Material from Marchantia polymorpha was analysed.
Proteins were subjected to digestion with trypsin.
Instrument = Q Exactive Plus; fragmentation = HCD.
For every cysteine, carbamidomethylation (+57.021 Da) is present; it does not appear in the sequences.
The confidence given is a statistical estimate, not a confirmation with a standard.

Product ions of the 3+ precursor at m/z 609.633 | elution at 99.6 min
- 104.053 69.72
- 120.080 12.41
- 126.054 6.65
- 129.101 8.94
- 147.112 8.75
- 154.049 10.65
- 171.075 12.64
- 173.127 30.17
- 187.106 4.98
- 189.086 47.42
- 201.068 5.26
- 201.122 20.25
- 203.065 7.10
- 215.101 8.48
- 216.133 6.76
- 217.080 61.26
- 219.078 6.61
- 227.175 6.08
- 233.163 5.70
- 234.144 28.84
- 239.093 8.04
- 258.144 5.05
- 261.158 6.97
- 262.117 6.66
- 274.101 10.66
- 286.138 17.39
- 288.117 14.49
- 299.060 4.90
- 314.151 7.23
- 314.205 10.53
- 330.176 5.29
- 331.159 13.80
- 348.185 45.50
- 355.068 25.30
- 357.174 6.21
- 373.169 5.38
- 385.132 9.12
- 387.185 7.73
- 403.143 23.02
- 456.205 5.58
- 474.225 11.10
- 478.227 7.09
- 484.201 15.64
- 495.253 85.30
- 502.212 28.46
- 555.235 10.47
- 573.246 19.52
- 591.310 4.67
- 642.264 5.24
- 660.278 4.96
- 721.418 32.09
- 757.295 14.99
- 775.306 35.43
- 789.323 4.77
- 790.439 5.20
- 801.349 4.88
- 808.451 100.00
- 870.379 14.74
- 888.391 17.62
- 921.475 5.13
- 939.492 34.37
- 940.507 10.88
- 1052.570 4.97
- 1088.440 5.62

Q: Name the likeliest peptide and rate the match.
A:
* SEADVASDLMSILFNSK (0.99)

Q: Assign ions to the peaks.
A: 104.053 imm. M; 120.080 imm. F; 129.101 y1-H2O; 147.112 y1; 173.127 SI-CO internal; 187.106 DV-CO internal; 189.086 a2; 201.068 MS-H2O internal; 201.122 SI internal; 203.065 SD internal; 215.101 DV internal; 216.133 y2-H2O; 217.080 b2; 219.078 MS internal; 227.175 IL internal; 233.163 LF-CO internal; 234.144 y2; 258.144 VAS internal; 261.158 LF internal; 262.117 FN internal; 274.101 ASD internal; 286.138 ADV internal; 288.117 b3; 314.205 SIL internal; 330.176 y3-H2O; 331.159 y3-NH3; 348.185 y3; 357.174 ADVA internal; 373.169 DVAS internal; 385.132 b4-H2O; 387.185 ASDL internal; 403.143 b4; 478.227 y4-NH3; 484.201 b5-H2O; 495.253 y4; 502.212 b5; 555.235 b6-H2O; 573.246 b6; 591.310 y5-NH3; 642.264 b7-H2O; 660.278 b7; 721.418 y6; 757.295 b8-H2O; 775.306 b8; 790.439 y7-H2O; 808.451 y7; 870.379 b9-H2O; 888.391 b9; 921.475 y8-H2O; 939.492 y8; 1052.570 y9; 1088.440 b11-H2O

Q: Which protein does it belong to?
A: Histidine--tRNA ligase, cytoplasmic (AXG93_3415s1320, A0A176WGV7), residues 252 to 268.